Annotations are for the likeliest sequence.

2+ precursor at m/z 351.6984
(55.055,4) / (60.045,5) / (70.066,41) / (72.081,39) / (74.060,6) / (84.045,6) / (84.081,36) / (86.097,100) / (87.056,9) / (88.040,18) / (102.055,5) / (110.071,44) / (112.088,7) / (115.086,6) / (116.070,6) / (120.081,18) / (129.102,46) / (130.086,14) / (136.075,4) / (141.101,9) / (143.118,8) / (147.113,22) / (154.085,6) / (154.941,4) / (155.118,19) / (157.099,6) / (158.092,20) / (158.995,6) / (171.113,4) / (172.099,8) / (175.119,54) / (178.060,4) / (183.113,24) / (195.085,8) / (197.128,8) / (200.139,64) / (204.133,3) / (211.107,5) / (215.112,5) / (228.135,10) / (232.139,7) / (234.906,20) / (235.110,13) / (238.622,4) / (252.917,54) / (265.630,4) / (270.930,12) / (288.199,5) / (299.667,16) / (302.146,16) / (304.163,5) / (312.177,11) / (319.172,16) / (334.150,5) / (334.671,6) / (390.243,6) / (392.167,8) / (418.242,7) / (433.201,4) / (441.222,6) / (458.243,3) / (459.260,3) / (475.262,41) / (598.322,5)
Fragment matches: {"imm S": 60.045, "imm V": 72.081, "imm L/I": 86.097, "a1+": 87.056, "imm R-NH3": 112.088, "int. LG-CO": 143.118, "y1-NH3+": 158.092, "int. LG": 171.113, "y1+": 175.119, "a2+": 200.139, "b2-NH3+": 211.107, "y2-NH3+": 215.112, "b2+": 228.135, "y2+": 232.139, "y3-NH3+": 302.146, "y3+": 319.172, "y4+": 418.242, "y5+": 475.262}
Top hit: NLGVSGR (almost certain)
Monoisotopic mass: 701.3820 Da | Share of listed intensity explained: 42% | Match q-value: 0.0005 | From protein: Cytoplasmic dynein 1 heavy chain 1 (Dync1h1, Q9JHU4) | Measured neutral mass: 701.382 Da | Residues whose order the peaks leave open: N1-L2

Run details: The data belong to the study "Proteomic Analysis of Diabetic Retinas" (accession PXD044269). Sample organism: Mus musculus. Recorded for this sample: strain: C57BL/6J; material: retina; extract: global proteome (no glycan enrichment). Digestion enzyme: trypsin. Tandem mass spectra were obtained on LTQ Orbitrap Velos by means of HCD fragmentation.